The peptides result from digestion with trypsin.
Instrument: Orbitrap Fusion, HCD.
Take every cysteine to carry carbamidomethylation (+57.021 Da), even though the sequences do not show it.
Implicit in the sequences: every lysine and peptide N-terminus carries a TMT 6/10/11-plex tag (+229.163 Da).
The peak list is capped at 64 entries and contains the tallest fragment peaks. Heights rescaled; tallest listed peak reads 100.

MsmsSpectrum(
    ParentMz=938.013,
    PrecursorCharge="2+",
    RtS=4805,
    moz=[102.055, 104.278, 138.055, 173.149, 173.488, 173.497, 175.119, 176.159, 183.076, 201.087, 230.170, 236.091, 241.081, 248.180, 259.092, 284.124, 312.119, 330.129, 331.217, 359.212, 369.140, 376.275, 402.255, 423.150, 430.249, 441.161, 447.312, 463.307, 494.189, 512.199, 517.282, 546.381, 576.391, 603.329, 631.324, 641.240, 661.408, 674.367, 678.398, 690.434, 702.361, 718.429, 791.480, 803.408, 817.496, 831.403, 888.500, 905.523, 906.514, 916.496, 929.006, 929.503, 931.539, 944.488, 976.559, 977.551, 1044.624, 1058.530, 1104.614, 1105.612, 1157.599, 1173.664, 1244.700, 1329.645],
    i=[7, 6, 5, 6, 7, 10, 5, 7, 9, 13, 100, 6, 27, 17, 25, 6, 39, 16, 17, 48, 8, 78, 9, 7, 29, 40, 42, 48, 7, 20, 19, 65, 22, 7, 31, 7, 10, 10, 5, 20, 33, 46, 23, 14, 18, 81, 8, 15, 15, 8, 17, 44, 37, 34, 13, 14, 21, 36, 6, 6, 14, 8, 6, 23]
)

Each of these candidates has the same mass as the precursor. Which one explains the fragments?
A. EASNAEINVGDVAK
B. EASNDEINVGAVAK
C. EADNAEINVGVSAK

Choice A (EASNAEINVGDVAK).

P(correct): 99%
Assignments:
| m/z | ion |
|---|---|
| 102.055 | imm E |
| 183.076 | int. AE-H2O |
| 201.087 | int. AE |
| 230.170 | whole tag |
| 331.217 | a1 |
| 359.212 | b1 |
| 376.275 | y1 |
| 402.255 | a2 |
| 430.249 | b2 |
| 447.312 | y2 |
| 517.282 | b3 |
| 546.381 | y3 |
| 603.329 | a4 |
| 631.324 | b4 |
| 661.408 | y4 |
| 674.367 | a5 |
| 702.361 | b5 |
| 718.429 | y5 |
| 803.408 | a6 |
| 817.496 | y6 |
| 831.403 | b6 |
| 916.496 | a7 |
| 929.006 | parent-H2O²⁺ |
| 929.503 | parent-NH3²⁺ |
| 931.539 | y7 |
| 944.488 | b7 |
| 1044.624 | y8 |
| 1058.530 | b8 |
| 1157.599 | b9 |
| 1173.664 | y9 |
| 1244.700 | y10 |
| 1329.645 | b11 |